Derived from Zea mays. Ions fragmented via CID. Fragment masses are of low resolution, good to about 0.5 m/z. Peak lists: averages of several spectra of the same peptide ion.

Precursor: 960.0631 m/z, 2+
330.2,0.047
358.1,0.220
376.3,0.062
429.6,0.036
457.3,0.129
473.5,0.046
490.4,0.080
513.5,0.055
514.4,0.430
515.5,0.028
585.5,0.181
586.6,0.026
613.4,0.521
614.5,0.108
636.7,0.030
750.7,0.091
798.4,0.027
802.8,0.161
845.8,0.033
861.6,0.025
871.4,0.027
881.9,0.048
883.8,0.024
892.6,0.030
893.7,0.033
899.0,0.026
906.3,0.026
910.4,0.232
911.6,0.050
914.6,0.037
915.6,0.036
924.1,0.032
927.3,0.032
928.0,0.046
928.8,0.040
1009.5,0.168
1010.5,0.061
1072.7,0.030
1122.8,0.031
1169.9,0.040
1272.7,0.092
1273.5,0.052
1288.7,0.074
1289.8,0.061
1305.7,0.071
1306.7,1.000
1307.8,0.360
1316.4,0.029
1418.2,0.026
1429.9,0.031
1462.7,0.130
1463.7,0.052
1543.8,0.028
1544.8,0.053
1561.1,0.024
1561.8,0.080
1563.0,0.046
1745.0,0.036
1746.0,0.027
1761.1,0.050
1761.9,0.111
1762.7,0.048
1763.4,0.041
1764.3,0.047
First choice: (tmt)-QVGVPSLVC(cam)FLNK(tmt) (0.99)
Mods: a TMT 6/10/11-plex tag on the N-terminus, carbamidomethylation on C9 and a TMT 6/10/11-plex tag on K13; Chemical formula: C82[13C]8H149N19[15N]2O22S; Explained intensity: 69%; Bonds covered: 8 of 12; Residues the ladder does not order: P5-S6, L7-C9, F10-L11
Marked peaks: 330.2 (a1) | 358.1 (b1) | 376.3 (y1) | 457.3 (b2) | 490.4 (y2) | 514.4 (b3) | 515.5 (b3+i) | 585.5 (a4 or y3-H2O) | 613.4 (b4) | 614.5 (b4+i) | 750.7 (y4) | 910.4 (y5 or b7) | 1009.5 (y6 or b8) | 1122.8 (y7) | 1306.7 (y9) | 1307.8 (y9+i) | 1429.9 (b11) | 1462.7 (y11) | 1463.7 (y11+i) | 1544.8 (y12-NH3) | 1561.8 (y12) | 1563.0 (y12+i)